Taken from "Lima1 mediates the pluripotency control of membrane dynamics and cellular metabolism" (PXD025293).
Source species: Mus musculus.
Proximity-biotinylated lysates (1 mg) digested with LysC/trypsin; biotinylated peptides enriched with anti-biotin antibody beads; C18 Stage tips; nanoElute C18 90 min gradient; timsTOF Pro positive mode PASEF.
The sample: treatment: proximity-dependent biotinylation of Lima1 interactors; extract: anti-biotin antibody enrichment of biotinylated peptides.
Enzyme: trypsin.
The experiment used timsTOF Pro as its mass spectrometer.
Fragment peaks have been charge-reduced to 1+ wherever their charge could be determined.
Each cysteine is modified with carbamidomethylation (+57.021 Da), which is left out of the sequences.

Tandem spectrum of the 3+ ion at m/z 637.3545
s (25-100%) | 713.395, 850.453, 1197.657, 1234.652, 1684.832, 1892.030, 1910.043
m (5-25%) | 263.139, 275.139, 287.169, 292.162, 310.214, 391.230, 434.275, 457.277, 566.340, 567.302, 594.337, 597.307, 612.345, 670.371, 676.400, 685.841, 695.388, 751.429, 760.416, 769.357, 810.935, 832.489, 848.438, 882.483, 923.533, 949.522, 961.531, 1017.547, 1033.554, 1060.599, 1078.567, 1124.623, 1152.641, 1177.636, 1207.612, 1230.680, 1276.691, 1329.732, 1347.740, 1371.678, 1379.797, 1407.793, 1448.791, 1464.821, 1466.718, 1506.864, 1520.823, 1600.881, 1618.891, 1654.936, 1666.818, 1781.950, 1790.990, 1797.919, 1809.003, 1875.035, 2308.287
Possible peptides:
- KYVATLGVEVHPLVFHT - 0.99
Modified residues: none
Precursor mass error: -2.4 ppm
Matched intensity: 61%
Bond coverage: 14 of 16
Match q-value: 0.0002
Protein: GTP-binding nuclear protein Ran (Ran, P62827)
Species: Mus musculus
Cleavage: one end was not made by the enzyme
Labelled peaks:
* 713.395 = y6
* 850.453 = y7
* 949.522 = y8
* 1078.567 = y9
* 1177.636 = y10
* 1234.652 = y11
* 1347.740 = y12
* 1448.791 = y13
* 760.416 = y14^2
* 1618.891 = y15
* 1781.950 = y16
* 292.162 = b2
* 391.230 = b3
* 676.400 = b6
* 832.489 = b8
* 961.531 = b9
* 1060.599 = b10
* 1197.657 = b11
* 1407.793 = b13
* 1506.864 = b14
* 1790.990 = b16
* 695.388 = y6-H2O
* 1329.732 = y12-H2O
* 1600.881 = y15-H2O
* 275.139 = b2-NH3
* 1276.691 = b12-H2O
* 1379.797 = a13
* 1910.043 = p
* 263.139 = int. YV
* 457.277 = int. PLVF
* 594.337 = int. PLVFH